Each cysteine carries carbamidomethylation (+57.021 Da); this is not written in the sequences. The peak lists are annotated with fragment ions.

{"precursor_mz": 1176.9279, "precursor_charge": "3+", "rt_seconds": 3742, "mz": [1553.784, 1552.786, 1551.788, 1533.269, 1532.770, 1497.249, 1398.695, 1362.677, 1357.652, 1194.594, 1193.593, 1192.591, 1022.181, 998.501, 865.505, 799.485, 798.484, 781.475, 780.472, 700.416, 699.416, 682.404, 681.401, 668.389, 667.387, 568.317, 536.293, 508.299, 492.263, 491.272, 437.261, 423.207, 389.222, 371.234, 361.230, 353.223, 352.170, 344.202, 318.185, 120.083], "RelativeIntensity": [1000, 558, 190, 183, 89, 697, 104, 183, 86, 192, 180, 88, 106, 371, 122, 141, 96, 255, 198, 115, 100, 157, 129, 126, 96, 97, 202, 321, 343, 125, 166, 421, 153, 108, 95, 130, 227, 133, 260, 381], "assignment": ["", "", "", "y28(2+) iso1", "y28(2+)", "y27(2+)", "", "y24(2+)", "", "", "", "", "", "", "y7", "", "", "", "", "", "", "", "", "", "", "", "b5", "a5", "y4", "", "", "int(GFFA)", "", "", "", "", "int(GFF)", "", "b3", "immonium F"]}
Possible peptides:
  LGFFAPTAGQEASQLASHFAMEKEDFLLPGYR: 60%
Precursor neutral mass: 3527.762 Da

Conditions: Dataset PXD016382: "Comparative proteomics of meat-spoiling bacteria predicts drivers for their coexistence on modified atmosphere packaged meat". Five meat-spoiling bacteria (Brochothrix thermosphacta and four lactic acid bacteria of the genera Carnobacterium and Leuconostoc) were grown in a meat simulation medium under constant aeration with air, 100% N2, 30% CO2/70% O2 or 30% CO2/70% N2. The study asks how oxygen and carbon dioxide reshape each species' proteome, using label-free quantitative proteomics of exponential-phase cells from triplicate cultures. Conditions of this sample: material: bacterial cells; medium: meat simulation medium; time: exponential growth phase. The sample was digested using trypsin. Precursors were fragmented using HCD; instrument: Q Exactive HF-X.